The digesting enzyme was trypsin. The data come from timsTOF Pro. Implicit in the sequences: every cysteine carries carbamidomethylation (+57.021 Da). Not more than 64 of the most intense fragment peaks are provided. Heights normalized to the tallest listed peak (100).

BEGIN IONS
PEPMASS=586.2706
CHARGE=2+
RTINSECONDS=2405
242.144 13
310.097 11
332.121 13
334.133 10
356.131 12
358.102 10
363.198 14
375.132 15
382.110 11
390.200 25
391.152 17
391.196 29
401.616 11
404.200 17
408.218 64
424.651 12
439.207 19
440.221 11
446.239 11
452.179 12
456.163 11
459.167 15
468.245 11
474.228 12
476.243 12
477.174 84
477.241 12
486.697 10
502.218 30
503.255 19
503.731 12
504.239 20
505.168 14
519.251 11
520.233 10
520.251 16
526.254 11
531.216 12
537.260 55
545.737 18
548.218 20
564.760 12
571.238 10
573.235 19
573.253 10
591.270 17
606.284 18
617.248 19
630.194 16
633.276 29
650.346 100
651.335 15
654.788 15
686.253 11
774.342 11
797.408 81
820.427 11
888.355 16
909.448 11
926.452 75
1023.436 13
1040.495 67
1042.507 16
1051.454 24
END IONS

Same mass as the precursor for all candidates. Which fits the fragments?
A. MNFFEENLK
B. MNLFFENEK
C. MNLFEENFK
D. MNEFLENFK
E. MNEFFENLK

MNEFLENFK, labeled D. Matched b and y ions stand at 3 for A, 4 for B, 4 for C, 7 for D and 5 for E.

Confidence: 99%
Ion assignments: 408.218 (y3 +NFK), 537.260 (y4 +E), 650.346 (y5 +L), 797.408 (y6 +F), 926.452 (y7 +E), 1040.495 (y8 +N), 375.132 (b3 +MNE), 391.196 (y3-NH3), 519.251 (y4-H2O), 520.233 (y4-NH3), 390.200 (y6-H2O^2), 358.102 (b3-NH3), 505.168 (b4-NH3), 504.239 (internal NEFL)